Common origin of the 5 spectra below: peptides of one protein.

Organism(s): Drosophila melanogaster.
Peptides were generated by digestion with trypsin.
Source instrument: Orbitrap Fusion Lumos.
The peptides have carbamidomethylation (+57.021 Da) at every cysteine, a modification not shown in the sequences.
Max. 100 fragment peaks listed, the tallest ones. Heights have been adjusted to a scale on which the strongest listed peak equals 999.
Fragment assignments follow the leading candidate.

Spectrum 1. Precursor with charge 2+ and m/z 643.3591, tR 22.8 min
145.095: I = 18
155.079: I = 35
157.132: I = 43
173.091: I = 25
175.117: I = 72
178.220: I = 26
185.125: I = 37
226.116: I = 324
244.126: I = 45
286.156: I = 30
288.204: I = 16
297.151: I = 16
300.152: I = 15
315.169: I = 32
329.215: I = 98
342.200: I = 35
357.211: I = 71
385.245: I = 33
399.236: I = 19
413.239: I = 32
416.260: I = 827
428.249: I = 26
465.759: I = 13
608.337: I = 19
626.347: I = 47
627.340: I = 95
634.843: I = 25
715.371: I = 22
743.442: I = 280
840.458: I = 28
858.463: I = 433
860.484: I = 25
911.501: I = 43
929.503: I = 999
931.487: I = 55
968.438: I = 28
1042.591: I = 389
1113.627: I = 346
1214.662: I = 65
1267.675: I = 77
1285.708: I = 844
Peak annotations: 145.095 = a_2, 155.079 = b_2-H2O, 157.132 = int AI-CO, 173.091 = b_2, 175.117 = y_1, 185.125 = int AI, 226.116 = b_3-H2O, 244.126 = b_3, 300.152 = int IAD, 329.215 = a_4, 357.211 = b_4, 428.249 = b_5, 634.843 = precursor-NH3 2+, 743.442 = y_6, 840.458 = y_7-H2O, 858.463 = y_7, 911.501 = y_8-H2O, 929.503 = y_8, 1042.591 = y_9, 1113.627 = y_10, 1214.662 = y_11, 1285.708 = precursor
Leading candidate: ATAIADTPELKR, secure, 99%

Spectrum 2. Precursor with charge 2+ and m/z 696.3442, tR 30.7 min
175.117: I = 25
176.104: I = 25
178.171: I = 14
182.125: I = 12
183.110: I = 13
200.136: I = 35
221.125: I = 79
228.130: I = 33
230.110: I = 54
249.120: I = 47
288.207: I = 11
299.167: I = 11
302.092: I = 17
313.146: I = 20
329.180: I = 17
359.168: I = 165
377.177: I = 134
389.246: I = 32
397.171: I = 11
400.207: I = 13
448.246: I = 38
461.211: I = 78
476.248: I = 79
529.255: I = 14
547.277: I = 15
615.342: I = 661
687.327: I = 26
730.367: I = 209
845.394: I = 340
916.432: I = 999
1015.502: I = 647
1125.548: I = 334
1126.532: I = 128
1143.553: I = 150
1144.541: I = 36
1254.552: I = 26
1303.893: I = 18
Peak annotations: 175.117 = y_1, 221.125 = a_2, 230.110 = int TQ, 249.120 = b_2, 288.207 = y_2, 299.167 = int QVA, 329.180 = int TQV, 359.168 = b_3-H2O, 377.177 = b_3, 389.246 = y_3, 476.248 = b_4, 547.277 = b_5, 615.342 = y_5, 687.327 = precursor-H2O 2+, 730.367 = y_6, 845.394 = y_7, 916.432 = y_8, 1015.502 = y_9, 1125.548 = y_10-H2O, 1126.532 = y_10-NH3, 1143.553 = y_10
Leading candidate: FTQVADDPETLR, secure, 99%

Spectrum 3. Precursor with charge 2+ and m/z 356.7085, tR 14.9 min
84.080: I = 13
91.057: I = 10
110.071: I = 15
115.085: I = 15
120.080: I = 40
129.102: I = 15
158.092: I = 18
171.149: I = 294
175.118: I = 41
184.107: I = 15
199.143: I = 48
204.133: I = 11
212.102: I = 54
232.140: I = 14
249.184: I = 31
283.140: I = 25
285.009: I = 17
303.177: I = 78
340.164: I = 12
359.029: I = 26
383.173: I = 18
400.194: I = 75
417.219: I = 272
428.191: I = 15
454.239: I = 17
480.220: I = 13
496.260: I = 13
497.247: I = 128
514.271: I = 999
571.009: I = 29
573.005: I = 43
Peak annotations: 158.092 = y_1-NH3, 171.149 = a_2, 175.118 = y_1, 184.107 = int PN-CO, 199.143 = b_2, 212.102 = int PN, 232.140 = y_2, 283.140 = int PNA, 303.177 = y_3, 400.194 = y_4-NH3, 417.219 = y_4, 497.247 = y_5-NH3, 514.271 = y_5
Leading candidate: VVPNAGR, secure, 99%

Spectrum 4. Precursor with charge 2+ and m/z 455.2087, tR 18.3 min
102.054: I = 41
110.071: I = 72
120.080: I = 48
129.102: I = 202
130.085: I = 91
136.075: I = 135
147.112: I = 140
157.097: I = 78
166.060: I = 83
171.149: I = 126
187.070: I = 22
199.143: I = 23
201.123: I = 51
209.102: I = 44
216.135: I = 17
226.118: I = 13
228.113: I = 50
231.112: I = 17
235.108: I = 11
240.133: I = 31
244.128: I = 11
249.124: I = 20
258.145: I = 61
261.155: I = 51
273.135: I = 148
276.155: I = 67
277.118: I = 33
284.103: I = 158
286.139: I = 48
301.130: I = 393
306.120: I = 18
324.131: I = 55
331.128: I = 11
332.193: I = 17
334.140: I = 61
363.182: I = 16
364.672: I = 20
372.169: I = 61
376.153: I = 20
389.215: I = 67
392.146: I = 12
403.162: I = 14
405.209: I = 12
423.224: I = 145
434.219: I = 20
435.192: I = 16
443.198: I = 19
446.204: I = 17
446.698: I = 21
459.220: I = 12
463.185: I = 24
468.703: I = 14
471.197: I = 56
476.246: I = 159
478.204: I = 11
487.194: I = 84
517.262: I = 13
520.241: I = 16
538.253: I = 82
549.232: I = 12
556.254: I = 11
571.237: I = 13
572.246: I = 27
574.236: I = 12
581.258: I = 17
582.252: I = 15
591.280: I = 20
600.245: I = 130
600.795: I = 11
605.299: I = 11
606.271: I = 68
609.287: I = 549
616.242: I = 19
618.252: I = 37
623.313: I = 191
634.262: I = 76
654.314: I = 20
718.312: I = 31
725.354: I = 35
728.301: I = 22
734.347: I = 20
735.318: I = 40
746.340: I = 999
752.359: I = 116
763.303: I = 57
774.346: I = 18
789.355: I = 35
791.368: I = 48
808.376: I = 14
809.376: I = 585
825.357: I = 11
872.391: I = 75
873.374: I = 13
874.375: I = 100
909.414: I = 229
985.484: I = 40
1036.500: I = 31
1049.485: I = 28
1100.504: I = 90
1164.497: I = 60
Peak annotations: 102.054 = imm(E), 110.071 = imm(H), 120.080 = imm(F), 129.102 = y_1-H2O, 130.085 = y_1-NH3, 136.075 = imm(Y), 147.112 = y_1, 187.070 = int AD, 209.102 = int HA, 249.124 = int FE-CO, 258.145 = y_2-H2O, 273.135 = a_2, 276.155 = y_2, 277.118 = int FE, 301.130 = b_2, 324.131 = int HAD, 334.140 = int ADF, 364.672 = y_6-H2O 2+, 372.169 = b_3, 392.146 = int DFE, 405.209 = y_3-H2O, 423.224 = y_3, 446.204 = precursor-H2O 2+, 446.698 = precursor-NH3 2+, 463.185 = int ADFE, 471.197 = int HADF, 487.194 = b_4, 520.241 = y_4-H2O, 538.253 = y_4, 591.280 = y_5-H2O, 606.271 = a_5, 609.287 = y_5, 634.262 = b_5, 746.340 = y_6, 763.303 = b_6, 909.414 = precursor
Leading candidate: YHADFEK, secure, 99%

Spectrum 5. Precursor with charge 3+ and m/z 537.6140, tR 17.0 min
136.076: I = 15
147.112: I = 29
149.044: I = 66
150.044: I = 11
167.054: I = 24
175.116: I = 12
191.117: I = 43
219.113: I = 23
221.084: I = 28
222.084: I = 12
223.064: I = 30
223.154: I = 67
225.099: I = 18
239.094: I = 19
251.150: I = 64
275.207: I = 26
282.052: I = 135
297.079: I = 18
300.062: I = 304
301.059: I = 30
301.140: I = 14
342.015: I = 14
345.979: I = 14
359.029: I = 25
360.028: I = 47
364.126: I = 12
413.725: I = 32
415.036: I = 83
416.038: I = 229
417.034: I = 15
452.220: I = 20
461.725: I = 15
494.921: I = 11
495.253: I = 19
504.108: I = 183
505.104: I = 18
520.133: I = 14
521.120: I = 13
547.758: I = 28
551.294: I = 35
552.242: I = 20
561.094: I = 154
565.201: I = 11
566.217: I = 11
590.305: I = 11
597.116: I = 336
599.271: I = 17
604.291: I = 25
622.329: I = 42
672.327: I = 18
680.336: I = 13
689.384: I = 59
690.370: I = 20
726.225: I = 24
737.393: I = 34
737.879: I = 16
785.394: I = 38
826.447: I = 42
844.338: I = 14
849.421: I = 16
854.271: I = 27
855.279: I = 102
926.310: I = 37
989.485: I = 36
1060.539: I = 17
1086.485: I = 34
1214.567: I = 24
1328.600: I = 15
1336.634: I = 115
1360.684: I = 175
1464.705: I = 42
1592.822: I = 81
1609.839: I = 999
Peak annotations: 136.076 = imm(Y), 147.112 = y_1, 223.154 = a_2, 251.150 = b_2, 275.207 = y_2, 413.725 = y_7 2+, 452.220 = b_4, 461.725 = b_8 2+, 495.253 = y_8 2+, 547.758 = b_10 2+, 551.294 = b_5, 604.291 = b_11 2+, 622.329 = b_6, 672.327 = y_12-NH3 2+, 689.384 = y_6, 737.393 = y_13 2+, 785.394 = b_7, 826.447 = y_7, 989.485 = y_8, 1060.539 = y_9, 1336.634 = b_12, 1360.684 = y_12, 1464.705 = b_13
Leading candidate: HISNVAYHGDLEKK, secure, 99%

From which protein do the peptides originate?
LIM and SH3 domain protein Lasp (Lasp, Q8I7C3).

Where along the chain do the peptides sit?
ATAIADTPELKR (62-73), YHADFEK (86-92), FTQVADDPETLR (97-108), HISNVAYHGDLEKK (115-128), VVPNAGR (497-503).

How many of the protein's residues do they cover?
A total of 52 of 657 residues (8%).